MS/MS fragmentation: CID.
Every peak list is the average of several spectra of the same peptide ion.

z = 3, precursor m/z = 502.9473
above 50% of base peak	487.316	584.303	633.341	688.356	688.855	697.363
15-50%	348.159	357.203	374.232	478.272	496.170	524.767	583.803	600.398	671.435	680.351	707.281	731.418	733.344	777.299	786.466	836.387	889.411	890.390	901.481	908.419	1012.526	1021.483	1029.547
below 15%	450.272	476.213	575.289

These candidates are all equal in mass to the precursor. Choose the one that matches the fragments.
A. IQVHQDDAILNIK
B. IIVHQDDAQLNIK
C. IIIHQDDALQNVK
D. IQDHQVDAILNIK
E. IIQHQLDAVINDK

Pick A, IQVHQDDAILNIK. b and y ions matched: 12 for A, 3 for B, 2 for C, 8 for D and 1 for E.

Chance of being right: 0.99
Assigned peaks: {"374.232": "y3 +NIK", "487.316": "y4 +L", "600.398": "y5 +I", "671.435": "y6 +A", "786.466": "y7 +D", "901.481": "y8 +D", "1029.547": "y9 +Q", "583.803": "y10^2+ +H", "633.341": "y11^2+ +V", "697.363": "y12^2+ +Q", "478.272": "b4", "836.387": "b7 +QDD", "357.203": "y3-NH3", "1012.526": "y9-NH3", "575.289": "y10-NH3^2+", "688.356": "y12-H2O^2+", "688.855": "y12-NH3^2+", "889.411": "b8-H2O", "890.390": "b8-NH3", "450.272": "a4", "496.170": "int(HQDD)"}